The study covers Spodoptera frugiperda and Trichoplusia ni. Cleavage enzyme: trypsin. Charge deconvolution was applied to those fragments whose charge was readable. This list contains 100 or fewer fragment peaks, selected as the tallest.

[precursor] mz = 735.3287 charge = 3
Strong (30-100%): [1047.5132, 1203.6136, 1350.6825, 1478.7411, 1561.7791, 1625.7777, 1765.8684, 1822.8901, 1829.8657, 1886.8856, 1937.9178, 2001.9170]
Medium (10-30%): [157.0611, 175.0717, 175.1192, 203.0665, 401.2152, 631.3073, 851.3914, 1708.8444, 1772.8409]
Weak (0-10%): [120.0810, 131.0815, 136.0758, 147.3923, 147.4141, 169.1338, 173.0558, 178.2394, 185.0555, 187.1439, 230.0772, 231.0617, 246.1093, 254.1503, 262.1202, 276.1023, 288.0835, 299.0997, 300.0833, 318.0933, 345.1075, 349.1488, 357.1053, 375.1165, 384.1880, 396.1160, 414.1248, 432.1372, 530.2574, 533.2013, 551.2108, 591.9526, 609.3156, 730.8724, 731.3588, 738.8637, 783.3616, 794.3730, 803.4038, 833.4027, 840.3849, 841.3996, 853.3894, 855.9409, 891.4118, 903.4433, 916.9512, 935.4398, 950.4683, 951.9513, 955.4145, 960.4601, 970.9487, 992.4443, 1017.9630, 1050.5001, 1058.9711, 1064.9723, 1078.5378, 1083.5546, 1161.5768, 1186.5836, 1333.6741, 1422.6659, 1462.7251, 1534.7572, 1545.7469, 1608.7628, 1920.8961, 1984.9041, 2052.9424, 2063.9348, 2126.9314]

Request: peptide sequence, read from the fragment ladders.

The neutral mass is 2202.964 Da for the 3+ precursor at m/z 735.3287.

From the C-terminus, the y series, with water plus one proton (19.018) as its origin:
y1 175.1192: +156.1014 = R
y3 401.2152: +226.0960 = a gap that could be E + P
y4 530.2574: +129.0422 = E
y5 631.3073: +101.0499 = T
y6 794.3730: +163.0657 = Y
y7 851.3914: +57.0184 = G
y8 950.4683: +99.0769 = V
y9 1047.5132: +97.0449 = P
y10 1203.6136: +156.1004 = R
y11 1350.6825: +147.0689 = F
y12 1478.7411: +128.0586 = Q
y13 1625.7777: +147.0366 = M(+15.99)
y14 1772.8409: +147.0632 = F
y15 1829.8657: +57.0248 = G
y16 1886.8856: +57.0199 = G
y17 2001.9170: +115.0314 = D
Difference between MH+ and the last y ion: 202.05 = a gap that could be D + S

b ions read from the N-terminal end; the starting point is a proton (1.007):
b2 203.0665: +202.0592 = a gap that could be A + M, or D + S
b3 318.0933: +115.0268 = D
b4 375.1165: +57.0232 = G
b5 432.1372: +57.0207 = G

Result: [202.0592]DGGFM[Oxidation]QFRPVGYTE[226.0960]R, incomplete where a mass is shown.

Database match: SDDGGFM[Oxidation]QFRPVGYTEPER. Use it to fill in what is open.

202.0592 Da is SD, whose residues add up to 202.059.
226.0960 Da is PE, whose residues add up to 226.095.
Peptide mass: 2202.964 Da (calculated).

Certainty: very high, 99%
Assigned peaks: 1822.8901 y16-CH4SO+ | 1937.9178 y17-CH4SO+ | 1886.8856 y16+ | 1478.7411 y12+ | 2001.9170 y17+ | 1561.7791 y13-CH4SO+ | 1625.7777 y13+ | 1047.5132 y9+ | 1765.8684 y15-CH4SO+ | 1829.8657 y15+ | 1350.6825 y11+ | 1203.6136 y10+ | 1708.8444 y14-CH4SO+ | 203.0665 b2+ | 401.2152 y3+ | 1772.8409 y14+ | 851.3914 y7+ | 175.0717 a2+ | 175.1192 y1+ | 631.3073 y5+ | 384.1880 y3-NH3+ | 2052.9424 y18-CH4SO+ | 120.0810 immonium F | 318.0933 b3+ | 731.3588 y12-NH3++ | 1984.9041 y17-NH3+ | 950.4683 y8+ | 794.3730 y6+ | 230.0772 int DGG | 300.0833 b3-H2O+ | 1058.9711 y18++ | 530.2574 y4+ | 1608.7628 y13-NH3+ | 414.1248 b5-H2O+ | 432.1372 b5+ | 231.0617 int DD | 185.0555 b2-H2O+ | 357.1053 b4-H2O+ | 375.1165 b4+ | 136.0758 immonium Y | 173.0558 int DG | 288.0835 int DDG | 1186.5836 y10-NH3+ | 935.4398 y16-NH3++ | 276.1023 int M[Oxidation]Q | 730.8724 y12-H2O++ | 345.1075 int DDGG | 262.1202 int GGF | 254.1503 int PVG